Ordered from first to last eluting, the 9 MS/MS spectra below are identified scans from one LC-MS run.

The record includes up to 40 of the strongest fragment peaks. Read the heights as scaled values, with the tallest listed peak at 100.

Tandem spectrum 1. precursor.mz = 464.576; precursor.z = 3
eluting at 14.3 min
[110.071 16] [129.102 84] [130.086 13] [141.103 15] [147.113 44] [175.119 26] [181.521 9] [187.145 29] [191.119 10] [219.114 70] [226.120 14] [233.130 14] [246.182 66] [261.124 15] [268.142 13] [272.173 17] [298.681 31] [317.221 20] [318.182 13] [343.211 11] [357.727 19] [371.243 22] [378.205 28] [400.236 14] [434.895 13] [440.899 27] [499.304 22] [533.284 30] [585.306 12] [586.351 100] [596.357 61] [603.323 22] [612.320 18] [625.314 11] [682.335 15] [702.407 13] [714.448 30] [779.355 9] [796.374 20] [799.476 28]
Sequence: QRPQDGNPQVPR
Probability: 99%
Not ruled out: none close
Source protein: RNA methyltransferase (TGME49_285950, S8F8I2)
Assigned peaks: [(175.119, "y1 +R"), (272.173, "y2 +P"), (371.243, "y3 +V"), (499.304, "y4 +Q"), (596.357, "y5 +P"), (298.681, "y5++"), (625.314, "b5"), (682.335, "b6 +G"), (796.374, "b7 +N"), (268.142, "b2-NH3"), (779.355, "b7-NH3")]

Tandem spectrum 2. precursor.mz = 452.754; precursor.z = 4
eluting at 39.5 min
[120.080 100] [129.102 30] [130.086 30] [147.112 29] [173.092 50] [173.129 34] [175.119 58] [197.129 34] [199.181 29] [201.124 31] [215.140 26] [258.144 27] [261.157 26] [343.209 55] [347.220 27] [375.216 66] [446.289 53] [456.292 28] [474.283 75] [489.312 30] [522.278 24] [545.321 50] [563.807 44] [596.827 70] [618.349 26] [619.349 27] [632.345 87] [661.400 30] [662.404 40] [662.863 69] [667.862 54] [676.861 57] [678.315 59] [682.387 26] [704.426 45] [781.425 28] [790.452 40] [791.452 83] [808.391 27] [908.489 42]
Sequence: RAFVAAAGRPEPELPAR
Probability: 99%
Not ruled out: none close
Source protein: AMP-binding enzyme domain-containing protein (TGME49_310080, A0A125YRV0)
Assigned peaks: [(175.119, "y1 +R"), (343.209, "y3 +PA"), (456.292, "y4 +L"), (682.387, "y6 +PE"), (908.489, "y8 +PE"), (596.827, "y11++ +AGR"), (632.345, "y12++ +A"), (667.862, "y13++ +A"), (375.216, "b3 +RAF"), (474.283, "b4 +V"), (545.321, "b5 +A"), (563.807, "b11++"), (676.861, "b13++ +PE"), (347.220, "a3"), (446.289, "a4"), (120.080, "Imm-F")]

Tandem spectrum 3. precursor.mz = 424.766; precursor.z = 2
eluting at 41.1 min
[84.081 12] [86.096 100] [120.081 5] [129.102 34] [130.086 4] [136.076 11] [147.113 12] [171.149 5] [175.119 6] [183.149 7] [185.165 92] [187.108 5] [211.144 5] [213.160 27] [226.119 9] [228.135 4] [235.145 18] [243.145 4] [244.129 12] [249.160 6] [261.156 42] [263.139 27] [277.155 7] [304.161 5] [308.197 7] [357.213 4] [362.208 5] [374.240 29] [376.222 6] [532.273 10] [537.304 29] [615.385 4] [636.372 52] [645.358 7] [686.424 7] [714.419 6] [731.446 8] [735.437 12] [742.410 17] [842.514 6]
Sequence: LVVYLNK
Probability: 99%
Not ruled out: none close
Source protein: Elongation factor Tu (TGME49_262380, A0A125YJ84)
Assigned peaks: [(147.113, "y1 +K"), (261.156, "y2 +N"), (374.240, "y3 +L"), (537.304, "y4 +Y"), (636.372, "y5 +V"), (735.437, "y6 +V"), (213.160, "b2 +LV"), (129.102, "y1-H2O"), (130.086, "y1-NH3"), (243.145, "y2-H2O"), (244.129, "y2-NH3"), (357.213, "y3-NH3"), (185.165, "a2"), (228.135, "int LN"), (235.145, "int VY-CO"), (249.160, "int YL-CO"), (263.139, "int VY"), (277.155, "int YL"), (362.208, "int VVY"), (376.222, "int VYL"), (84.081, "Imm-K-NH3"), (86.096, "Imm-L/I"), (136.076, "Imm-Y")]

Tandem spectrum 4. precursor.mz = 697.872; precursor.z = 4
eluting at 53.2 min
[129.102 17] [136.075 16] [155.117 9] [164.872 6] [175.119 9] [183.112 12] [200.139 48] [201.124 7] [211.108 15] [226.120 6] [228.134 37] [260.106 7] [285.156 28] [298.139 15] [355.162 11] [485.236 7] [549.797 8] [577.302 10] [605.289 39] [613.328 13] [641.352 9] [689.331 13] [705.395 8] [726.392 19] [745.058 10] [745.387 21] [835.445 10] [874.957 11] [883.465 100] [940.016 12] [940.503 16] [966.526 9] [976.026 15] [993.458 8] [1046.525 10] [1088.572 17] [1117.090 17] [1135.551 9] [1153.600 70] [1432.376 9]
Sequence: NLGVTAGPEALPSGDKKPTGPAAENGLAR
Probability: 90%
Not ruled out: none close
Source protein: RNA recognition motif-containing protein (TGME49_294710, A0A125YVJ3)
Assigned peaks: [(175.119, "y1 +R"), (1153.600, "y12"), (577.302, "y12++"), (641.352, "y13++ +K"), (705.395, "y14++ +K"), (883.465, "y18++"), (940.016, "y19++ +L"), (1088.572, "y22++ +PEA"), (1117.090, "y23++ +G"), (745.058, "y23+++"), (835.445, "y26+++ +VTA"), (228.134, "b2 +NL"), (285.156, "b3 +G"), (613.328, "b7"), (874.957, "y18-NH3++"), (966.526, "y20-H2O++"), (211.108, "b2-NH3"), (745.387, "b16-H2O++"), (200.139, "a2"), (183.112, "int VT-H2O"), (201.124, "int VT"), (226.120, "int AGP"), (298.139, "int PEA"), (355.162, "int AGPE"), (485.236, "int PSGDK")]

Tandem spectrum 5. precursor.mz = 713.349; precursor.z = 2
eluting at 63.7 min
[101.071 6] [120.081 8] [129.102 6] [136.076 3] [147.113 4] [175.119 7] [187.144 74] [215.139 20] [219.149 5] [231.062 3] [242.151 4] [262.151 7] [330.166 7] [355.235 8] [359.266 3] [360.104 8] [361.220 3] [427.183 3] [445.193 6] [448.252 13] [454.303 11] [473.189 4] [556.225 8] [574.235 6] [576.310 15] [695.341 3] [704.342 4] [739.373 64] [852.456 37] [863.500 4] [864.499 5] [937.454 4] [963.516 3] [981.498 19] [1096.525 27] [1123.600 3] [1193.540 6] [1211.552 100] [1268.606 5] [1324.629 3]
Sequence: TLDDEIYQSVSR
Probability: 99%
Not ruled out: none close
Source protein: Protein phosphatase 2C domain-containing protein (TGME49_218590, S8FZM1)
Assigned peaks: [(175.119, "y1 +R"), (262.151, "y2 +S"), (361.220, "y3 +V"), (448.252, "y4 +S"), (576.310, "y5 +Q"), (739.373, "y6 +Y"), (852.456, "y7 +I"), (981.498, "y8 +E"), (1096.525, "y9 +D"), (1211.552, "y10 +D"), (1324.629, "y11 +L"), (215.139, "b2 +TL"), (330.166, "b3 +D"), (445.193, "b4 +D"), (574.235, "b5 +E"), (1193.540, "y10-H2O"), (427.183, "b4-H2O"), (556.225, "b5-H2O"), (187.144, "a2"), (704.342, "p-H2O++"), (231.062, "int DD"), (360.104, "int DDE"), (473.189, "int LDDE"), (101.071, "Imm-Q"), (136.076, "Imm-Y")]

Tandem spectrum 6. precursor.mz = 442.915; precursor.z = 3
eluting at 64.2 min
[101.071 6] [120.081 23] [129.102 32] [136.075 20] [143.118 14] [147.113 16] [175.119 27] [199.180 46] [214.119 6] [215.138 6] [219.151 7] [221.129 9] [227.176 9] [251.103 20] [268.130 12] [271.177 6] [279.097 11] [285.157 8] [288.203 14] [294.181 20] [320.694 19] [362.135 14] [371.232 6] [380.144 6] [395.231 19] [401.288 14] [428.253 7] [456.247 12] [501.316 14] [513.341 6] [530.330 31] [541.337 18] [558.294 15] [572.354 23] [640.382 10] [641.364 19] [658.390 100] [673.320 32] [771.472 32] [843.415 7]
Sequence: LKELGIDYTFK
Probability: 99%
Not ruled out: none close
Source protein: RNA recognition motif-containing protein (TGME49_215400, S8EZB3)
Assigned peaks: [(147.113, "y1 +K"), (294.181, "y2 +F"), (395.231, "y3 +T"), (558.294, "y4 +Y"), (673.320, "y5 +D"), (843.415, "y7 +GI"), (371.232, "b3 +LKE"), (541.337, "b5 +LG"), (129.102, "y1-H2O"), (513.341, "a5"), (362.135, "int DYT-H2O"), (380.144, "int DYT"), (428.253, "int KELG"), (120.081, "Imm-F"), (136.075, "Imm-Y")]

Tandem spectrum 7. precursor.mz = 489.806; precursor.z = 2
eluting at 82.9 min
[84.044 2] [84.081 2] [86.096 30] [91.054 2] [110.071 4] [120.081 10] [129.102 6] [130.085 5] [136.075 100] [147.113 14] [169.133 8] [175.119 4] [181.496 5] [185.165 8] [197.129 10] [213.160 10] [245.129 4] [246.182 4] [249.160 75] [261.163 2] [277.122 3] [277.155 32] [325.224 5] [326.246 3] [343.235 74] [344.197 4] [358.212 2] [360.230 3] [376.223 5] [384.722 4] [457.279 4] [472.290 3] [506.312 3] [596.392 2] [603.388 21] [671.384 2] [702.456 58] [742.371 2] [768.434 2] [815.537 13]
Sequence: YLVLFPVK
Probability: 99%
Not ruled out: none close
Source protein: Vacuolar import/degradation Vid27 C-terminal domain-containing protein (TGME49_252510, S8GJ33)
Assigned peaks: [(147.113, "y1 +K"), (246.182, "y2 +V"), (343.235, "y3 +P"), (603.388, "y5 +LF"), (702.456, "y6 +V"), (815.537, "y7 +L"), (277.155, "b2 +YL"), (376.223, "b3 +V"), (129.102, "y1-H2O"), (130.085, "y1-NH3"), (325.224, "y3-H2O"), (472.290, "y4-H2O"), (358.212, "b3-H2O"), (249.160, "a2"), (169.133, "int PV-CO"), (185.165, "int LV-CO"), (197.129, "int PV"), (213.160, "int LV"), (245.129, "int FP"), (261.163, "int LF"), (326.246, "int LVL"), (344.197, "int FPV"), (360.230, "int VLF"), (457.279, "int VLFP"), (84.081, "Imm-K-NH3"), (86.096, "Imm-L/I"), (120.081, "Imm-F"), (136.075, "Imm-Y")]

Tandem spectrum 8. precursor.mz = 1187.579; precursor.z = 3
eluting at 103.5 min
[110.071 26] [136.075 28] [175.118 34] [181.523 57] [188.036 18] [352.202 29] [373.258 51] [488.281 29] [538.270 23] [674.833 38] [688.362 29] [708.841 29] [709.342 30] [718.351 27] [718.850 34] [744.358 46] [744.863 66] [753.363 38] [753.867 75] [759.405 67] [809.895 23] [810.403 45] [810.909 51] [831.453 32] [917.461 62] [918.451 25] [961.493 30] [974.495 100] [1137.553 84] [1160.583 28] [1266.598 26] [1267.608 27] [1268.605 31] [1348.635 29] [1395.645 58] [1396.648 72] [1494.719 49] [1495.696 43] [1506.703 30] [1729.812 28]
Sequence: TLHAGITHENLC[Carbamidomethyl]SAIVDSFVEEYGSAAAEDVVR
Probability: 90%
Not ruled out: none close
Source protein: lipoate--protein ligase (TGME49_271820, S8EYM8)
Assigned peaks: [(175.118, "y1 +R"), (373.258, "y3 +VV"), (488.281, "y4 +D"), (688.362, "y6 +AE"), (759.405, "y7 +A"), (917.461, "y9 +SA"), (974.495, "y10 +G"), (1137.553, "y11 +Y"), (1266.598, "y12 +E"), (1395.645, "y13 +E"), (1494.719, "y14 +V"), (352.202, "b3 +TLH"), (831.453, "b8"), (753.363, "b14++"), (809.895, "b15++ +I"), (708.841, "b13-H2O++"), (709.342, "b13-NH3++"), (744.358, "b14-H2O++"), (744.863, "b14-NH3++"), (110.071, "Imm-H"), (136.075, "Imm-Y"), (810.403, "b15++ isotope"), (810.909, "b15++ 2nd isotope"), (1267.608, "y12 isotope"), (1268.605, "y12 2nd isotope"), (1396.648, "y13 isotope")]

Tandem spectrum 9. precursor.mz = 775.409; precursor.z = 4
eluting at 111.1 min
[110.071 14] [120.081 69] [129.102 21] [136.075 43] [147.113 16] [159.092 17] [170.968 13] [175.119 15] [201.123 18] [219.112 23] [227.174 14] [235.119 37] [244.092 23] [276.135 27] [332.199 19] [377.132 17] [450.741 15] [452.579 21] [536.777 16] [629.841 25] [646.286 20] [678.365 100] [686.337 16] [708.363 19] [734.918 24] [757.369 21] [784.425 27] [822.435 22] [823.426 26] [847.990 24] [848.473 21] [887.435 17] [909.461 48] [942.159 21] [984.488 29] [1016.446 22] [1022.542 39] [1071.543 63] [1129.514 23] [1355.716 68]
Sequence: FQPSM[Oxidation]QDVQDVLLLIPHVLSPHANVER
Probability: 90%
Not ruled out: none close
Source protein: Uncharacterized protein (TGME49_269290, S8GIN8)
Assigned peaks: [(175.119, "y1 +R"), (909.461, "y8"), (1022.542, "y9 +L"), (629.841, "y11++ +HV"), (1355.716, "y12 +P"), (678.365, "y12++"), (452.579, "y12+++"), (847.990, "y15++ +LLI"), (276.135, "b2 +FQ"), (201.123, "int LS"), (235.119, "int PH"), (244.092, "int QD"), (110.071, "Imm-H"), (120.081, "Imm-F")]

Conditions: The analysed material came from Toxoplasma gondii ME49. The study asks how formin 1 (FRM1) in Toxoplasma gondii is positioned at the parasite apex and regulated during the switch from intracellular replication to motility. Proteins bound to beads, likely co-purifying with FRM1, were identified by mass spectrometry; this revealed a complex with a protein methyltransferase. Bead-bound proteins boiled in reducing buffer, partly separated on 12% Bis-Tris gel, Coomassie-stained, excised, reduced, alkylated, trypsin-digested in gel; 2 h C18 nanoLC on Orbitrap Eclipse, data-dependent HCD MS2. Conditions of this sample: strain: ME49; extract: in-gel tryptic digest. The protease used was trypsin. Instrument of acquisition: Orbitrap Eclipse.